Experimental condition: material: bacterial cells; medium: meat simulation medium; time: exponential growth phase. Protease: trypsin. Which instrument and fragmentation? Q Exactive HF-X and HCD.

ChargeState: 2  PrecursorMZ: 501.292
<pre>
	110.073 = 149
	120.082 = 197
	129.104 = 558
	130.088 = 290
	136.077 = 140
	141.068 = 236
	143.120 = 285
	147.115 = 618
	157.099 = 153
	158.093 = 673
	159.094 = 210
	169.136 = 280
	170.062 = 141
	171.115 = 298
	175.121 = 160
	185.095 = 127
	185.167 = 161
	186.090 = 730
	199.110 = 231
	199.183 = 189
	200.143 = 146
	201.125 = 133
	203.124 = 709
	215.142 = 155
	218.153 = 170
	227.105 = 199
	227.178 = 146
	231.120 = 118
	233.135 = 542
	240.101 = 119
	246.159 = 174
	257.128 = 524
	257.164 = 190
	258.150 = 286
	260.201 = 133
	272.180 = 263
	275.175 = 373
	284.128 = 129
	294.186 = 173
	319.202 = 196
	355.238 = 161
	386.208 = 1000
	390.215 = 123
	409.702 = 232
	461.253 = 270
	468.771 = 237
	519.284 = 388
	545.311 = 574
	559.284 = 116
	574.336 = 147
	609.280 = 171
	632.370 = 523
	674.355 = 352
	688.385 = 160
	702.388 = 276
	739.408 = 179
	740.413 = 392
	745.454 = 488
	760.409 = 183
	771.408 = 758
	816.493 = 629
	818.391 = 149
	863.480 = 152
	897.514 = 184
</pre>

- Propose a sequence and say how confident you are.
  NAALLAETAK
Confidence: confident

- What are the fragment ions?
  147.115 is y(1) | 218.153 is y(2) | 319.202 is y(3) | 519.284 is y(5) | 632.370 is y(6) | 745.454 is y(7) | 816.493 is y(8) | 186.090 is b(2) | 257.128 is b(3) | 129.104 is y(1)-H2O | 130.088 is y(1)-NH3 | 200.143 is y(2)-H2O | 201.125 is y(2)-NH3 | 240.101 is b(3)-NH3 | 158.093 is a(2)

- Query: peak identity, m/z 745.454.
  m/z 745.454 corresponds to y(7), i.e. the last 7 residues (LLAETAK), charge 1+.

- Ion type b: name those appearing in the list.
  b2 and b3.